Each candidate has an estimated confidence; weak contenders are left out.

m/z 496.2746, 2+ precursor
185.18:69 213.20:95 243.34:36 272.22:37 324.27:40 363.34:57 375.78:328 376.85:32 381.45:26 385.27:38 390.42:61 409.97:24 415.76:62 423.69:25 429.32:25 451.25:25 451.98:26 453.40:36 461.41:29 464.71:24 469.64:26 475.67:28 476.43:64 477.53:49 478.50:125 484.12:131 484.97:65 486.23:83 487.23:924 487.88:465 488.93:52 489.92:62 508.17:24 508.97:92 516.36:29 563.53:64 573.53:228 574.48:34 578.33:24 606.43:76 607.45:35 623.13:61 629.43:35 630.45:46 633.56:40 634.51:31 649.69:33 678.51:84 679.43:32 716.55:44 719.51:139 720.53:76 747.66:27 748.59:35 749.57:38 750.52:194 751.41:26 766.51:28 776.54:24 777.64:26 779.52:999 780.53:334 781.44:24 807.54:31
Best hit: LVTDSISTR
Posterior probability: 99%
Mods: none; Calculated monoisotopic mass: 990.5346 Da; Mass error: +0.1 ppm; Bonds covered: 6 of 8; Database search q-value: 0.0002; Residues the ladder does not order: L1-V2, T8-R9
Fragment assignments: 779.52 [y7], 487.23 [precursor-H2O++], 780.53 [y7 iso1], 213.20 [b2], 678.51 [y6], 476.43 [y4], 563.53 [y5], 363.34 [y3], 716.55 [b7], 629.43 [b6], 679.43 [y6 iso1], 516.36 [b5], 429.32 [b4]

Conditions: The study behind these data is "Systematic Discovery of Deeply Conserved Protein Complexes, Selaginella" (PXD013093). Derived from Selaginella moellendorffii. Sample conditions: run type: fraction series; material: green tissue; extract: native protein extract, size exclusion chromatography; fraction: SEC fraction 05. The protein sample was treated with trypsin for digestion. Acquired on Orbitrap Fusion Lumos. The fragment scans are low resolution (about ±0.5 m/z).